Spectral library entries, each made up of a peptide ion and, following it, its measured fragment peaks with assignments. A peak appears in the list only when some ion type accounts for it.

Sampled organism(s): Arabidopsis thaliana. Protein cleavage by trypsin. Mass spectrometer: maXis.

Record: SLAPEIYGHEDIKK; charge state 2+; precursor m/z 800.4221
388.288;20 (y_3)
406.200;9 (int. EIY)
503.252;16 (int. PEIY)
551.798;9 (y_9^2)
616.319;16 (y_10^2)
655.845;16 (y_11-H2O^2)
664.846;100 (y_11^2)
700.359;73 (y_12^2)
791.413;14 (p-H2O^2)
826.441;18 (y_7)
971.495;5 (y_8-H2O)
989.503;51 (y_8)
1102.593;20 (y_9)
1231.632;9 (y_10)
1325.639;10 (b_12)
1328.682;20 (y_11)
1329.676;26 (y_11 isotope)
Confidence in the match: confident

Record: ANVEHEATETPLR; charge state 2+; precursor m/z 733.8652
268.130;6 (b_3-NH3)
285.151;13 (b_3)
368.229;13 (y_3-NH3)
385.255;24 (y_3)
414.196;12 (b_4)
486.301;46 (y_4)
523.264;26 (a_5)
527.267;48 (y_9^2)
551.258;33 (b_5)
582.783;11 (y_10-H2O^2)
591.793;17 (y_10^2)
592.294;17 (y_10^2 isotope)
641.325;10 (y_11^2)
680.297;33 (b_6)
698.344;12 (y_12^2)
716.392;28 (y_6)
724.859;20 (p-H2O^2)
751.339;19 (b_7)
787.428;81 (y_7)
916.473;100 (y_8)
963.416;5 (b_9-H2O)
1053.536;81 (y_9)
1165.560;6 (y_10-NH3)
1182.573;22 (y_10)
Confidence in the match: confident